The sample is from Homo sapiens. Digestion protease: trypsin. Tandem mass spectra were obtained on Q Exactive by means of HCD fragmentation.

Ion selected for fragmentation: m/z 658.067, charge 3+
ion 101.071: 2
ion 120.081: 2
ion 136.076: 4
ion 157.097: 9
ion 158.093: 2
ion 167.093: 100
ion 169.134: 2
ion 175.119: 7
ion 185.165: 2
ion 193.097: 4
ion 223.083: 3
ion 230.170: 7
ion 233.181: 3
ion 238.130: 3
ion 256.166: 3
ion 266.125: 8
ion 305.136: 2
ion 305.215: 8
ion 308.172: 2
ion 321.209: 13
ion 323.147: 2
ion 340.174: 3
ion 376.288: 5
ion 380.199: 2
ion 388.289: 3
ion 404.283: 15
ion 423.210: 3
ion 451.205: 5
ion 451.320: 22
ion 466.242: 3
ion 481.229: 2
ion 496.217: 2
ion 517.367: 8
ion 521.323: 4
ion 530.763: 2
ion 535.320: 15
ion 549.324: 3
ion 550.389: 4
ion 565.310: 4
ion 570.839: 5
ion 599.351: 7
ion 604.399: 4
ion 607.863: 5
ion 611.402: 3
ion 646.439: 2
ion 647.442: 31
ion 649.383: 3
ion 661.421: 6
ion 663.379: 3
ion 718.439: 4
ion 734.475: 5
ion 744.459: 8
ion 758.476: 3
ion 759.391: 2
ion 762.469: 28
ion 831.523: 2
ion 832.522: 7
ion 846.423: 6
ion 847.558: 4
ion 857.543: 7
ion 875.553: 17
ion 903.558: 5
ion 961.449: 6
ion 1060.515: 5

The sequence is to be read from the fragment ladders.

Precursor neutral mass is 1971.179 Da (m/z 658.067, charge state 3+).

Stepping through the y ions from the C-terminus, beginning from water plus a proton (19.018):
y1 451.320: +432.302 = K(+304.21)
y2 550.389: +99.069 = V
y3 647.442: +97.053 = P
y5 832.522: +185.080 = a gap that may be A + N, or G + Q (this step gives no order)
y6 903.558: +71.036 = A
What is left from the last y ion to MH+: 1068.63 = a stretch of undetermined residues

b ions: N-terminus first, starting mass one proton (1.007):
b1 404.283: +403.276 = V with the terminal +304.21
b2 517.367: +113.084 = L/I
b3 604.399: +87.032 = S
b4 661.421: +57.022 = G
b5 762.469: +101.048 = T
b6 875.553: +113.084 = L/I

The complement of y 903.558 lies 194.08 from b 875.553: H(+57.02)

Reading, N- to C-terminus: [+304.2071]-VLSGTLH[+57.0215]A[185.080]PVK[+304.2071] (unresolved stretches are given as masses). L stands for leucine or isoleucine, which have the same mass.

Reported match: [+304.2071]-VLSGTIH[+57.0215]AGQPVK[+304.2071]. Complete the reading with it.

185.080: GQ, 185.080 by calculation
The peptide's calculated mass is 1971.176 Da.

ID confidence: probable
Identified fragments:
y3	647.442
b5	762.469
y1	451.320
b6	875.553
b7^2+	535.320
b1	404.283
int H[+57.0215]A	266.125
b5-18	744.459
b2	517.367
whole tag	305.215
b6-18	857.543
y5	832.522
b9^2+	599.351
b4	661.421
a1	376.288
b8^2+	570.839
int H[+57.0215]AGQ	451.205
a5	734.475
y6	903.558
a6	847.558
y2	550.389
b3	604.399
int GTIH[+57.0215]	466.242
b10^2+	663.379
y7^2+	549.324
int H[+57.0215]A-28	238.130
y4-17	758.476
int H[+57.0215]AG	323.147
int IH[+57.0215]	308.172
Imm-Q	101.071